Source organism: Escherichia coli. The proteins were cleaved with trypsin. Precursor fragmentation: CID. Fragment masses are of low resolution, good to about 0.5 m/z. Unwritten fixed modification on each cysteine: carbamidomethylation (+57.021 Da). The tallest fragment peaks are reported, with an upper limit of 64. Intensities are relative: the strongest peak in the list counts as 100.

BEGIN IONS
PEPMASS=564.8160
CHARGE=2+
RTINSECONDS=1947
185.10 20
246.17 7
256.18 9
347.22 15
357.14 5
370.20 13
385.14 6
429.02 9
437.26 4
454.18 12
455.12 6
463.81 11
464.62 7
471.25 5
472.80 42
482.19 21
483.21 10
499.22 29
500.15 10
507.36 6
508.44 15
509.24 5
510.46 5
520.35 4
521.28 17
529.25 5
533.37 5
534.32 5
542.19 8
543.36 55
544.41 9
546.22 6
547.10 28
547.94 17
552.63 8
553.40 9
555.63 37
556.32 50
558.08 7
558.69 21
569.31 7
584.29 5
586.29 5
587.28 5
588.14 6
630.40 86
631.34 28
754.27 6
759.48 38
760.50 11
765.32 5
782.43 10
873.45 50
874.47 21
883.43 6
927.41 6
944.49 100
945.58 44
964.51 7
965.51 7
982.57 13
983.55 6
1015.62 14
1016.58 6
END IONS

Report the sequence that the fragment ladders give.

The precursor, m/z 564.8160 with charge state 2+, has neutral mass 1127.617 Da.

y series (read from the C-terminus; start 19.018, water plus a proton):
y2 246.17: +227.15 = tentatively A + R, or K/Q + V, or L/I + N, order unknown
y3 347.22: +101.05 = T
y5 543.36: +196.14 = tentatively P + V, order unknown
y6 630.40: +87.04 = S
y7 759.48: +129.08 = E
y8 873.45: +113.97 = N
y9 944.49: +71.04 = A
y10 1015.62: +71.13 = A
Whole peptide (MH+) minus the last y ion: 113.00 = L/I

The b series goes from the N-terminus, and its starting value is a proton (1.007):
b2 185.10: +184.09 = tentatively A + L/I, or P + S, order unknown
b3 256.18: +71.08 = A
b4 370.20: +114.02 = N
b5 499.22: +129.02 = E
b6 586.29: +87.07 = S
b8 782.43: +196.14 = tentatively P + V, order unknown
b9 883.43: +101.00 = T
b10 982.57: +99.14 = V
From the end of the b ladder to the whole peptide (MH+, less water): 128.04 = K/Q

These singly charged ions give only part of the sequence: LAANES[196.14 Da]TV(K/Q). L = Leu or Ile.

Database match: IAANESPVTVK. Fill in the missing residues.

The gap of 196.14 is PV, calculated 196.121.
Whole peptide: calculated 1127.619 Da, measured 1127.617.

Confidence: almost certain
Ion assignments:
185.10  b2
246.17  y2
256.18  b3
347.22  y3
370.20  b4
437.26  y8^2+
463.81  y9-H2O^2+
471.25  a5
472.80  y9^2+
482.19  b5-NH3
499.22  b5
500.15  b5 isotope
508.44  y10^2+
543.36  y5
544.41  y5 isotope
555.63  precursor-H2O^2+
569.31  b6-NH3
586.29  b6
630.40  y6
631.34  y6 isotope
759.48  y7
760.50  y7 isotope
765.32  b8-NH3
782.43  b8
873.45  y8
874.47  y8 isotope
883.43  b9
927.41  y9-NH3
944.49  y9
945.58  y9 isotope
964.51  b10-H2O
982.57  b10
983.55  b10 isotope
1015.62  y10
1016.58  y10 isotope